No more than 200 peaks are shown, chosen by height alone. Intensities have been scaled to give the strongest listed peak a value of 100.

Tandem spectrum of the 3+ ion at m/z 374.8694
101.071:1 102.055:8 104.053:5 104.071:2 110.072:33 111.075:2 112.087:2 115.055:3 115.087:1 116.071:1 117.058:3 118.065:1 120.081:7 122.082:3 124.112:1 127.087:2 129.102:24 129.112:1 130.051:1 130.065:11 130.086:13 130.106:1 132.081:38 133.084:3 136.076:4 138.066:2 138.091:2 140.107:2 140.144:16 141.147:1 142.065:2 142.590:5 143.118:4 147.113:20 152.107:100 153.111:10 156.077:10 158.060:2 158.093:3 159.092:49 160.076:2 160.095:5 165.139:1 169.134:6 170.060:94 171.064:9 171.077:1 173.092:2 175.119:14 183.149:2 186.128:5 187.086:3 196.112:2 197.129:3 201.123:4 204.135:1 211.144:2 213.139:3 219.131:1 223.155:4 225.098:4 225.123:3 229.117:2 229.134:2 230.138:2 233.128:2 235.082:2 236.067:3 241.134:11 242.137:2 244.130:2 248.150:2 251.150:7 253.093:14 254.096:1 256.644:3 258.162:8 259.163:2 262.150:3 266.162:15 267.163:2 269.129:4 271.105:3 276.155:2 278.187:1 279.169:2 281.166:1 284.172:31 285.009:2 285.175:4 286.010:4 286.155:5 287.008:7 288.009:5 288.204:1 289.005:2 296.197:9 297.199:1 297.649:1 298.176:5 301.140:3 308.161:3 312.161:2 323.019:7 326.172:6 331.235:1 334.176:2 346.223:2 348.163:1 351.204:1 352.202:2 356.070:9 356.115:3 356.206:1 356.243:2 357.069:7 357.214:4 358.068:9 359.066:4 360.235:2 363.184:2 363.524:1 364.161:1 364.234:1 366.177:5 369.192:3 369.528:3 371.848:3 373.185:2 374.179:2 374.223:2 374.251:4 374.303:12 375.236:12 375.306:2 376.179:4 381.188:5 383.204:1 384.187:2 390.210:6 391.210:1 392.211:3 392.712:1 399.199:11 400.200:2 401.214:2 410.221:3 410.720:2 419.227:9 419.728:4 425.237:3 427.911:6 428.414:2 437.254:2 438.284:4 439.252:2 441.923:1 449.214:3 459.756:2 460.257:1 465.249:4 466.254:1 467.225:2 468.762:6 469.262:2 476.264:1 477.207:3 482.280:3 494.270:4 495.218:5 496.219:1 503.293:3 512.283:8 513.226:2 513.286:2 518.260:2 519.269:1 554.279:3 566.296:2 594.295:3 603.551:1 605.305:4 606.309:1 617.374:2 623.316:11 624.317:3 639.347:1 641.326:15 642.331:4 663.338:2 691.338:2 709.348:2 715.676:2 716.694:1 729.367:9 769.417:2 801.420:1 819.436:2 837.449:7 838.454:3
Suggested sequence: WVK(cr)ELDHK
Estimated confidence: 99%
Chemical formula: C53H79N13O14
Share of listed intensity explained: 35%
Backbone bonds with an ion: 7 of 7
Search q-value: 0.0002
Protein match: Aerobic C4-dicarboxylate transport protein (dctA, Q8X5M2)
Location: 401-408
Species: Escherichia coli
Peaks accounted for: 147.113 is y(1), 284.172 is y(2), 142.590 is y(2)++, 399.199 is y(3), 512.283 is y(4), 256.644 is y(4)++, 641.326 is y(5), 837.449 is y(6), 419.227 is y(6)++, 468.762 is y(7)++, 286.155 is b(2), 482.280 is b(3), 129.102 is y(1)-H2O, 130.086 is y(1)-NH3, 266.162 is y(2)-H2O, 381.188 is y(3)-H2O, 494.270 is y(4)-H2O, 623.316 is y(5)-H2O, 312.161 is y(5)-H2O++, 819.436 is y(6)-H2O, 410.221 is y(6)-H2O++, 459.756 is y(7)-H2O++, 465.249 is b(3)-NH3, 233.128 is b(3)-NH3++, 594.295 is b(4)-NH3, 297.649 is b(4)-NH3++, 258.162 is a(2), 369.192 is p-NH3+++, 366.177 is internal-LDH, 425.237 is internal-VK(cr)E, 439.252 is internal-K(cr)EL, 495.218 is internal-ELDH, 554.279 is internal-K(cr)ELD, 102.055 is E immonium, 110.072 is H immonium, 159.092 is W immonium, 111.075 is H immonium iso1, 160.095 is W immonium iso1, 259.163 is a(2) iso1, 267.163 is y(2)-H2O iso1, 285.175 is y(2) iso1, 369.528 is p-NH3+++ iso1, 400.200 is y(3) iso1, 410.720 is y(6)-H2O++ iso1, 419.728 is y(6)++ iso1, 460.257 is y(7)-H2O++ iso1, 466.254 is b(3)-NH3 iso1, 469.262 is y(7)++ iso1, 496.219 is internal-ELDH iso1, 513.286 is y(4) iso1, 624.317 is y(5)-H2O iso1, 642.331 is y(5) iso1, 838.454 is y(6) iso1

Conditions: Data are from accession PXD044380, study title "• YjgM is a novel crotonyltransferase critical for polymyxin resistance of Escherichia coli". Sample species: Escherichia coli. The study asks whether lysine crotonylation occurs in Escherichia coli and how the crotonyltransferase YjgM affects polymyxin resistance through crotonylation of PmrA. Crotonylated peptides were enriched from whole-cell protein digests and analysed by LC-MS/MS. Only one wild-type run is deposited here. Proteins were cut into peptides with trypsin. Peptides were fragmented with HCD and the spectra were recorded on Q Exactive.